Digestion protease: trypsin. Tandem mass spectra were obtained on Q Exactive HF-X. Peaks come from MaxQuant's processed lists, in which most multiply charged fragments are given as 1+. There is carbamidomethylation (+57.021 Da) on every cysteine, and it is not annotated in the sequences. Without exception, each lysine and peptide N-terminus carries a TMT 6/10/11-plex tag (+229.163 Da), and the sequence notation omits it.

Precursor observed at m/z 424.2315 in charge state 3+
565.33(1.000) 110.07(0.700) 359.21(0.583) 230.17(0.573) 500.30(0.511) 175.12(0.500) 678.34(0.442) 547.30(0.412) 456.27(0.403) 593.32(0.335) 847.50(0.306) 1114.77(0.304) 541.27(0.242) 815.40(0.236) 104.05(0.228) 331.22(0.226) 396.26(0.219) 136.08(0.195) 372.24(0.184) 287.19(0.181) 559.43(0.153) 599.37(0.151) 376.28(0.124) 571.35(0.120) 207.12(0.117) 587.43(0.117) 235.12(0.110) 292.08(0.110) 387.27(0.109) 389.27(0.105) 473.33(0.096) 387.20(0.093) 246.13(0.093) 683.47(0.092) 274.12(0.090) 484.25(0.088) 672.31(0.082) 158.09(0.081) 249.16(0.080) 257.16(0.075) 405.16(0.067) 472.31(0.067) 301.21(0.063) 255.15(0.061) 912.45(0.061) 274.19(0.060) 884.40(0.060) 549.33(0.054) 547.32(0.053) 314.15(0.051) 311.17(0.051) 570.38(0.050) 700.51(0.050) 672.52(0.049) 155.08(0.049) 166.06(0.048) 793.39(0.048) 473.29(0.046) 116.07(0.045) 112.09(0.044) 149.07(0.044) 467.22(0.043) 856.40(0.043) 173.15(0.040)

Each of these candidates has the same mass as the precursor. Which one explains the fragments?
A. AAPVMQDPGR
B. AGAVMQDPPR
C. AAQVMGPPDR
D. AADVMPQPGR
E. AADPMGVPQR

Option C, AAQVMGPPDR. Matching the b and y ions to the spectrum gives 3 for A, 3 for B, 9 for C, 3 for D and 3 for E.

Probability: 99%
Peak labels: imm(M) (104.05); imm(R-NH3) (112.09); y1-NH3 (158.09); y1 (175.12); cleaved tag (230.17); b1 (301.21); b2 (372.24); y3 (387.20); y4-NH3 (467.22); a3 (472.31); y4 (484.25); b3 (500.30); y5 (541.27); b4 (599.37); y6 (672.31)